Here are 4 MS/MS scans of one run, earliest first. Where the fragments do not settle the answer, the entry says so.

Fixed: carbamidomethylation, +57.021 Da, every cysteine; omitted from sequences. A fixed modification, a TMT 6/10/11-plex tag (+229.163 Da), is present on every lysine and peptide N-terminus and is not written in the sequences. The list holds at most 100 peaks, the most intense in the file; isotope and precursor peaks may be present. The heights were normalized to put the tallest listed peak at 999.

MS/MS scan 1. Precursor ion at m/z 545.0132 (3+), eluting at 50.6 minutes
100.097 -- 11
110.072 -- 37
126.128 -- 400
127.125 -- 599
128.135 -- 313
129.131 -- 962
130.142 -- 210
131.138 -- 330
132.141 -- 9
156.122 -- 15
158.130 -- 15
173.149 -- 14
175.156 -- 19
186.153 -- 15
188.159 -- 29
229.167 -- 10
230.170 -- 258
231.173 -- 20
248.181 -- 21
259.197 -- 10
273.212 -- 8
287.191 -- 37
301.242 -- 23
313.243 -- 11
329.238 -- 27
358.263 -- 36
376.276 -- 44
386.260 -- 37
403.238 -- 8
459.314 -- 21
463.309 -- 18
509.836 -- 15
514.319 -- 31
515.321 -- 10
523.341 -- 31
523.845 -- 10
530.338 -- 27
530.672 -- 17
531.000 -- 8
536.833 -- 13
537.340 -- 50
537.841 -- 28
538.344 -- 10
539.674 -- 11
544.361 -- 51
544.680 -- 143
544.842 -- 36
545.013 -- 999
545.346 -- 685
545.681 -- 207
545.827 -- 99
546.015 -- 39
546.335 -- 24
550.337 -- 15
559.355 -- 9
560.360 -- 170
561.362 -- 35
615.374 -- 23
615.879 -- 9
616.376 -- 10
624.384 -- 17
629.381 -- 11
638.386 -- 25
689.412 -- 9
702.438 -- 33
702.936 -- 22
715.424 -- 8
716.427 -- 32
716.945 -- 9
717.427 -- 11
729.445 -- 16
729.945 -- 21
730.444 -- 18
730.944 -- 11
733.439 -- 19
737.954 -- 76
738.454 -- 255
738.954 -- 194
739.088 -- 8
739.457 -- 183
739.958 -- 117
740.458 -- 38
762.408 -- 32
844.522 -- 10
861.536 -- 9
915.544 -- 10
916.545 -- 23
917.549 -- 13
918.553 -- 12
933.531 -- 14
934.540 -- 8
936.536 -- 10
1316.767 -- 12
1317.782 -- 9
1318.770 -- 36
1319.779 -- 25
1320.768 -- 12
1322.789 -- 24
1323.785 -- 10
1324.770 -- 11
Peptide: GVQTTKPSK
Confidence: firm
Runners-up: -
Monoisotopic mass: 1632.0179 Da
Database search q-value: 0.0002
Protein's organism: Equus caballus
Fragment annotation:
prec^3 545.013
tag reporter 129.131
prec^3 iso1 545.346
tag reporter 127.125
tag reporter 126.128
tag reporter 131.138
tag reporter 128.135
cleaved tag 230.170
tag reporter 130.142
prec^3 iso2 545.681
y3 560.360
b6^2 537.340
y1 376.276
prec^3 iso3 546.015
b2 386.260
b1 287.191
a2 358.263
y3 iso1 561.362
b3 514.319
b6^2 iso1 537.841
b4 615.374
y4^2 459.314
cleaved tag iso1 231.173
y2 463.309
y7^2 624.384
y5^2 509.836
b8^2 629.381
b4 iso1 616.376
b6^2 iso2 538.344
b3 iso1 515.321
a1 259.197
tag reporter iso1 132.141

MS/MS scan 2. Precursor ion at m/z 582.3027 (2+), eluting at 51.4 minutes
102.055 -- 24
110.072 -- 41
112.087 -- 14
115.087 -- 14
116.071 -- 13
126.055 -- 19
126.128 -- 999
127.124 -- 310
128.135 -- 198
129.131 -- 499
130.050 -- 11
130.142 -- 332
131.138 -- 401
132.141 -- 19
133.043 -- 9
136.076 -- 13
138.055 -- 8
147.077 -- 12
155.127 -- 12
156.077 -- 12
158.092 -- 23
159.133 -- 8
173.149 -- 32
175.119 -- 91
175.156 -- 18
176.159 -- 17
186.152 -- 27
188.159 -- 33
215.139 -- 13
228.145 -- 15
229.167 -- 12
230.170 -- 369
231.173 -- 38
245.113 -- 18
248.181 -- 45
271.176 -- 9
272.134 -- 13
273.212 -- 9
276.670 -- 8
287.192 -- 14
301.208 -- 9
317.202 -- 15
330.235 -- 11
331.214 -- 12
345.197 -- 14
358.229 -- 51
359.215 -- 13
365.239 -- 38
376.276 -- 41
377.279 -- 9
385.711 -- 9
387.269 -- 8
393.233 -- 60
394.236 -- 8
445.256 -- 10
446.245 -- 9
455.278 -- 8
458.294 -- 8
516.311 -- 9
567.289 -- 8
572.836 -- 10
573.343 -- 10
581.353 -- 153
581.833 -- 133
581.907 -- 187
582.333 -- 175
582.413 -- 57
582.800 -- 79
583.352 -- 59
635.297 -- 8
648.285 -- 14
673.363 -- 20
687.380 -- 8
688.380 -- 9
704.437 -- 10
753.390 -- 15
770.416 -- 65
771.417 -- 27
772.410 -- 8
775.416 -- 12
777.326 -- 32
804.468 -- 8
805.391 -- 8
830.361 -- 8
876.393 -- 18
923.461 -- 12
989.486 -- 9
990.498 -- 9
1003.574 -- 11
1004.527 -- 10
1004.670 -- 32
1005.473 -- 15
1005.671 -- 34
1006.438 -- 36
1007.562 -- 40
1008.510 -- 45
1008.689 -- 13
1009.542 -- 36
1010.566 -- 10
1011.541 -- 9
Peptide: ECEEVIR
Confidence: tentative
Runners-up: -
Fragment annotation:
tag reporter 126.128
tag reporter 129.131
tag reporter 131.138
cleaved tag 230.170
tag reporter 130.142
tag reporter 127.124
tag reporter 128.135
y1 175.119
cleaved tag iso1 231.173
b4 777.326
imm. E 102.055
y1-NH3 158.092
tag reporter iso1 132.141
b5 876.393
b3 648.285
imm. R-NH3 112.087
b1 359.215
a1 331.214
b6 iso1 990.498
imm. C(cam) 133.043
b6 989.486
y2-NH3 271.176
y4 516.311
y6 805.391
y3 387.269

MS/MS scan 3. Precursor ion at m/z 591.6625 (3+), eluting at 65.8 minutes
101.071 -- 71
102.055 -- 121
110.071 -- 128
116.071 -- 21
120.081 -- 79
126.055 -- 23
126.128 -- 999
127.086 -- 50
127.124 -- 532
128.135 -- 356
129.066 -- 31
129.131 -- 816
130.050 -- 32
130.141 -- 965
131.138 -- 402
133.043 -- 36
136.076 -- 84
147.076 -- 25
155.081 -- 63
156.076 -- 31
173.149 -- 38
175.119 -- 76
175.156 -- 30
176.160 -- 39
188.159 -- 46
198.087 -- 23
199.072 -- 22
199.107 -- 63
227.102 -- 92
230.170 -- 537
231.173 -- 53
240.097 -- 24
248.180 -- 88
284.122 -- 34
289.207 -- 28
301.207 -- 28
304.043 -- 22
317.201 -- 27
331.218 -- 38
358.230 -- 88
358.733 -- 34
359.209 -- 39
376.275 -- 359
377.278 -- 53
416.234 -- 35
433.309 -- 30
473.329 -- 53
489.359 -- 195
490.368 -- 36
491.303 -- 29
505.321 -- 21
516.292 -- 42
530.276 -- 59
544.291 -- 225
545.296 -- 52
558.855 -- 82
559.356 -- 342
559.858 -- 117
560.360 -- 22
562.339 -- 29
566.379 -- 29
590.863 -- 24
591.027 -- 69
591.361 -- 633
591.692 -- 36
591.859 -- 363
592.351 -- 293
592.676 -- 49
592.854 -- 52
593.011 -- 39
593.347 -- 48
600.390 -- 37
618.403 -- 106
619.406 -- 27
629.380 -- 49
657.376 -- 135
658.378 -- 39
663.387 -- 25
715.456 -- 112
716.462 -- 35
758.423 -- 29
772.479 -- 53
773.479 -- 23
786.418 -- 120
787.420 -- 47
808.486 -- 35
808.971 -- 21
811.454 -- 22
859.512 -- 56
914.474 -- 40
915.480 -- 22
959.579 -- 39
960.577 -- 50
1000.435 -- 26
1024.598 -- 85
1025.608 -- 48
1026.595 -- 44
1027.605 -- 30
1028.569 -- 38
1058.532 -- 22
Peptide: EGQLEQSGPELK
Confidence: firm
Runners-up: -
Monoisotopic mass: 1771.9722 Da
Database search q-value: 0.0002
Protein's organism: Equus caballus
Fragment annotation:
tag reporter 126.128
tag reporter 130.141
tag reporter 129.131
cleaved tag 230.170
tag reporter 127.124
tag reporter 131.138
y1 376.275
tag reporter 128.135
b3 544.291
y2 489.359
b4 657.376
imm. E 102.055
b5 786.418
y4 715.456
y3 618.403
y4^2 358.230
imm. Q 101.071
y6 859.512
y1 iso1 377.278
y5 772.479
cleaved tag iso1 231.173
b3 iso1 545.296
a4 629.380
b5 iso1 787.420
a3 516.292
b6 914.474
b1 359.209
b4 iso1 658.378
a1 331.218
y3-H2O 600.390
b2 416.234
y4 iso1 716.462
int(GPE) 284.122
y4^2 iso1 358.733
a5 758.423
y3 iso1 619.406
y5 iso1 773.479
b8 1058.532
b6 iso1 915.480

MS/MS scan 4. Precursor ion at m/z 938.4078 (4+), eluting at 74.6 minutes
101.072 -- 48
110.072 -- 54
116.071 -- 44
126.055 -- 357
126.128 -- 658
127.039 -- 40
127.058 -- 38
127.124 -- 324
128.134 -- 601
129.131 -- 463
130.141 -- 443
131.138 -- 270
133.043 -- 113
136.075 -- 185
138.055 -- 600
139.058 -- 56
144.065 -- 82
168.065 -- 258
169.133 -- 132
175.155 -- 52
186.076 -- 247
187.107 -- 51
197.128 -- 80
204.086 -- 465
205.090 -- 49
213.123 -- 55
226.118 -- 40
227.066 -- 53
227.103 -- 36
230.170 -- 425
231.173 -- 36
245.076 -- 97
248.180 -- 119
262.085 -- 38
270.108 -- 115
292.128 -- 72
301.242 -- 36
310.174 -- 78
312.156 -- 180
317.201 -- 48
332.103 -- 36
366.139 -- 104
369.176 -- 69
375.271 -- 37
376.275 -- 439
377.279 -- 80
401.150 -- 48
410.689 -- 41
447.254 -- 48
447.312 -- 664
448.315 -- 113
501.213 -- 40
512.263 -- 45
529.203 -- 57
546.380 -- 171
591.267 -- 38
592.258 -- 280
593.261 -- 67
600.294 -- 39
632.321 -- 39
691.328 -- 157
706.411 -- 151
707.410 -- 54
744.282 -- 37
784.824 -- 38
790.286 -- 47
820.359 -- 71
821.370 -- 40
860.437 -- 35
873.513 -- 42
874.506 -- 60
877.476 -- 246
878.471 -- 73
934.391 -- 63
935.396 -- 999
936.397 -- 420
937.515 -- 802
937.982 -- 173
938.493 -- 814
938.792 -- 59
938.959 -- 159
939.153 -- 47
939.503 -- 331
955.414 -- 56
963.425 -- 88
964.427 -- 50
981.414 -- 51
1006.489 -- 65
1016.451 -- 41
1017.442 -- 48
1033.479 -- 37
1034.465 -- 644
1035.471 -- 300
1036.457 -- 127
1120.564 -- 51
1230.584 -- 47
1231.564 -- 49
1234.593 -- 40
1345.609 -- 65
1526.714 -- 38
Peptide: SCDVEDVPVDGCTCPDGMYQNNEGNCVAK as its M+2 isotope
Confidence: good
Runners-up: -
Monoisotopic mass: 3747.5985 Da
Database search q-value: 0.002
Protein's organism: Equus caballus
Fragment annotation:
b6 935.396
y2 447.312
tag reporter 126.128
b7 1034.465
tag reporter 128.134
tag reporter 129.131
tag reporter 130.141
y1 376.275
cleaved tag 230.170
b6 iso1 936.397
tag reporter 127.124
b7 iso1 1035.471
b3 592.258
tag reporter 131.138
y6 877.476
imm. Y 136.075
int(DVP) 312.156
y3 546.380
b4 691.328
y4 706.411
int(VP-CO) 169.133
int(PDG) 270.108
y2 iso1 448.315
imm. C(cam) 133.043
int(ED) 245.076
int(VP) 197.128
y1 iso1 377.279
int(YQ) 292.128
int(PVDG) 369.176
b3 iso1 593.261
b10 1345.609
int(PVDGC) 529.203
y4 iso1 707.410
int(ED-H2O) 227.066
y8 1120.564
b1 317.201
int(PDGM) 401.150
imm. Q 101.072
b9 1230.584
b7-H2O 1016.451
y9 1234.593
int(CT) 262.085
cleaved tag iso1 231.173
int(GNC) 332.103

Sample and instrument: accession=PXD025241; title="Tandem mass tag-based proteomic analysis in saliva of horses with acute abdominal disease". The sample analysed here came from Equus caballus. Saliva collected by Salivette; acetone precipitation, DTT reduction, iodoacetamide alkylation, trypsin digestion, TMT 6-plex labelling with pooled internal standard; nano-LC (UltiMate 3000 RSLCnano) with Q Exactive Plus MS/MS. Protease for the digest: trypsin. Tandem mass spectra were obtained on Q Exactive Plus.